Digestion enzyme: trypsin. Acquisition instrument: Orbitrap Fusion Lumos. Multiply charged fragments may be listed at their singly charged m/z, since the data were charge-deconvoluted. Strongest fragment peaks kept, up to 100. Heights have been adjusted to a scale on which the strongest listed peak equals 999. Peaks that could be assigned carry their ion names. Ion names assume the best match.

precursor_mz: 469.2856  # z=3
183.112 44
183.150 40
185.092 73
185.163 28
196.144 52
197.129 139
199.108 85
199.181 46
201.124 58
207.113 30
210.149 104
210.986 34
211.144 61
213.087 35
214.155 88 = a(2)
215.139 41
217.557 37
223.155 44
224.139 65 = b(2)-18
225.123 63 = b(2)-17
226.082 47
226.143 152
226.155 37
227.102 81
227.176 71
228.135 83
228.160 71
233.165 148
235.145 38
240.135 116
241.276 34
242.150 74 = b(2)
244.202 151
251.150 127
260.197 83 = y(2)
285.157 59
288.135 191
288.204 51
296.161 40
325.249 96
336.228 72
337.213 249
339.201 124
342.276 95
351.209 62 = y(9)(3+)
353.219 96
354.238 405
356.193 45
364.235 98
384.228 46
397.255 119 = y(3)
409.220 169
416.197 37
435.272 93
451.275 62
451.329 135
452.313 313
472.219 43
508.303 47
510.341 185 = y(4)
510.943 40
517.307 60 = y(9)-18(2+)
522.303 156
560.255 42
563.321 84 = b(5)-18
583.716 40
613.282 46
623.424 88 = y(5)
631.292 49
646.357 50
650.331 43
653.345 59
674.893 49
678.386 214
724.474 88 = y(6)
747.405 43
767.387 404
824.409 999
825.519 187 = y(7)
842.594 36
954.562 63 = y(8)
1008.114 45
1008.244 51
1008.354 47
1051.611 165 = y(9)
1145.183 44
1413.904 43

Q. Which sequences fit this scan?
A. QLLPETTIIHLK (99%)